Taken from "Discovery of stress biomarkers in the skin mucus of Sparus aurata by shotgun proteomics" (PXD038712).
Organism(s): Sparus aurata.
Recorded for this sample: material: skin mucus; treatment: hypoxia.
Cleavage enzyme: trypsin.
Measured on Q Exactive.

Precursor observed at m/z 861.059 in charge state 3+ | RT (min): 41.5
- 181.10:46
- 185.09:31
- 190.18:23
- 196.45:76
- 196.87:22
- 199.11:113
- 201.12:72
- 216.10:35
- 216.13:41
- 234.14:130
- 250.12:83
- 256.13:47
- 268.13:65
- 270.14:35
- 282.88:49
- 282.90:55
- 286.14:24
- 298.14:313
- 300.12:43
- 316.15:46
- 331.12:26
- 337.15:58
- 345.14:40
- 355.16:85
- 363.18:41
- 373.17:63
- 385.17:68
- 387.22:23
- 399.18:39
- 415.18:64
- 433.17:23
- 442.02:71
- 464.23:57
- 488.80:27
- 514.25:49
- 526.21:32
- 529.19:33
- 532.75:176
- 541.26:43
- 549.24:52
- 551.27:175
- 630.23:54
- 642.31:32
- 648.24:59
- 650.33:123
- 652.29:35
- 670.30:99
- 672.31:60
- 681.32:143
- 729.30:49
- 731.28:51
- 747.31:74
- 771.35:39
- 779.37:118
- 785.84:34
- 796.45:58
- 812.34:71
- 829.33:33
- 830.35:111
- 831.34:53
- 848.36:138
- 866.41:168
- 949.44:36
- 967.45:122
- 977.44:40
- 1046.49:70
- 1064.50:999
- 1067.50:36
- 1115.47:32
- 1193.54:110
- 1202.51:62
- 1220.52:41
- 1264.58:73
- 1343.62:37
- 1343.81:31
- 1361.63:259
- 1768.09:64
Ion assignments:
234.14,y2 +SK
363.18,y3 +E
464.23,y4 +T
551.27,y5 +S
650.33,y6 +V
779.37,y7 +E
866.41,y8 +S
967.45,y9 +T
1064.50,y10 +P
532.75,y10++
1193.54,y11 +E
1264.58,y12 +A
1361.63,y13 +P
681.32,y13++
201.12,b2 +VT
747.31,b7
848.36,b8 +T
1220.52,b12
216.13,y2-H2O
949.44,y9-H2O
1046.49,y10-H2O
1343.62,y13-H2O
672.31,y13-H2O++
399.18,b4-H2O
729.30,b7-H2O
830.35,b8-H2O
1115.47,b11-H2O
1202.51,b12-H2O
181.10,internal TP-H2O
185.09,internal SP
199.11,internal TP
256.13,internal SPA
268.13,internal PTS-H2O
286.14,internal PTS
298.14,internal PAE
316.15,internal SEV
331.12,internal SNE
345.14,internal NET
373.17,internal PTSS
385.17,internal SPAE
415.18,internal EPTS
514.25,internal PTSEV
541.26,internal PTSSPA
Top candidate: VTTDSNETPTSSPAEPTSEVSTESK
Estimated probability: 0.95
Intensity explained: 74%
Bond coverage: 15 of 24
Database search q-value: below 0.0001
From protein: Protein FAM83H-like (fam83ha, A0A671XJY7)
Residues: 1338-1362
Taxon: Sparus aurata
Neutral mass: 2580.155 Da
Residues the ladder does not order: V1-T2, T3-E7, P9-S12, S24-K25